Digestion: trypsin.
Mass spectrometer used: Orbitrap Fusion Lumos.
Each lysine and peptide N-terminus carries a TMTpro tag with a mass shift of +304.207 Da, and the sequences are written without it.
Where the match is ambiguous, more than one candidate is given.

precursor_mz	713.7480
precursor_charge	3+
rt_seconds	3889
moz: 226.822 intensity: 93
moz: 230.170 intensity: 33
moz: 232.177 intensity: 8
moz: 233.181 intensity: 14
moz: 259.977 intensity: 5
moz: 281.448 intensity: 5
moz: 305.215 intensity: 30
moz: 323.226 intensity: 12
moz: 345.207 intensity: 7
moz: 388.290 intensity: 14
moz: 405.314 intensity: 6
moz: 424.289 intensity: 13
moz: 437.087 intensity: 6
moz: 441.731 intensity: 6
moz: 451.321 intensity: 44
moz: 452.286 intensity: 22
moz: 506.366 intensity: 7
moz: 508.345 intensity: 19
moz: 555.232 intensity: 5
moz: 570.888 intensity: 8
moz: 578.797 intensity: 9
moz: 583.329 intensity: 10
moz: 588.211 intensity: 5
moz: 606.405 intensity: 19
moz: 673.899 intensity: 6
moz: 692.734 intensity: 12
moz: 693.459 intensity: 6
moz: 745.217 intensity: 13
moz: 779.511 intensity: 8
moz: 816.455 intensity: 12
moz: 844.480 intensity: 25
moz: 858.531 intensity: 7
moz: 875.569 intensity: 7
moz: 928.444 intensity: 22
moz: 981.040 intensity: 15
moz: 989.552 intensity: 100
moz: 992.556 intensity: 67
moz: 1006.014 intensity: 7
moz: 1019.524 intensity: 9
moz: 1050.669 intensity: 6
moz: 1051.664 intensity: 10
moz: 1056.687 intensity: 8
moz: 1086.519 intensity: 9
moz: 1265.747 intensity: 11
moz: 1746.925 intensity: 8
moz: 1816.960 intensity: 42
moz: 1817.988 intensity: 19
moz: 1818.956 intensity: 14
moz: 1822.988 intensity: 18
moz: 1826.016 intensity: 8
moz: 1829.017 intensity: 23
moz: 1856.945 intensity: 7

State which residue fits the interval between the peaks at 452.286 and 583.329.
The interval measures 131.043 and matches methionine (M), residue mass 131.040.

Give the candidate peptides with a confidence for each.
FMETDASLKGK - 99%

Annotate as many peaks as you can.
tag ion at 305.215 | a1 at 424.289 | y1 at 451.321 | b1 at 452.286 | y2 at 508.345 | y5(2+) at 570.888 | b2 at 583.329 | y6(2+) at 606.405 | b9(2+) at 816.455 | y10(2+) at 844.480 | b5 at 928.444 | b7 at 1086.519

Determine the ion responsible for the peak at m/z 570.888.
mz=570.888; ion=y5(2+); description=the last 5 residues (SLKGK), charge 2+